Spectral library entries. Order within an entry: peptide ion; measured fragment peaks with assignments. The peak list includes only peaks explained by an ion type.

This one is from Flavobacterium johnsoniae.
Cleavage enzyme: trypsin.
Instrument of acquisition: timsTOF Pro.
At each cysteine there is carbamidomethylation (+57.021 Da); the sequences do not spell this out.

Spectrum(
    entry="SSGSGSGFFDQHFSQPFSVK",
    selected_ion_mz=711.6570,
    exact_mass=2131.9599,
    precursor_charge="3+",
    ms2=[(2045.953, 27, "y19"), (2028.911, 16, "y19-NH3"), (1958.907, 100, "y18"), (1940.909, 15, "y18-H2O"), (1901.887, 81, "y17"), (1814.850, 70, "y16"), (1466.713, 27, "y12"), (879.419, 4, "y15^2"), (835.898, 8, "y14^2"), (807.402, 19, "y13^2"), (682.654, 8, "y19^3"), (660.325, 4, "y11^2"), (577.337, 4, "y5"), (463.179, 5, "b6"), (445.169, 6, "b6-H2O"), (376.153, 5, "b5"), (333.211, 6, "y3"), (301.113, 7, "b4-H2O"), (214.081, 5, "b3-H2O")]
)
P(correct): 0.99

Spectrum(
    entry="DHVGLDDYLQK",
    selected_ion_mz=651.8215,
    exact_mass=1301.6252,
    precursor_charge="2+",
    ms2=[(1302.636, 100, "precursor"), (1050.553, 9, "y9"), (1032.533, 3, "y9-H2O"), (951.475, 29, "y8"), (915.389, 5, "b8"), (894.454, 2, "y7"), (781.380, 2, "y6"), (752.317, 6, "b7"), (637.300, 4, "b6"), (594.313, 9, "y10^2"), (551.318, 5, "y4"), (458.195, 1, "b8^2"), (388.254, 2, "y3"), (352.162, 15, "b3"), (334.156, 2, "b3-H2O"), (253.091, 8, "b2")]
)
P(correct): 0.99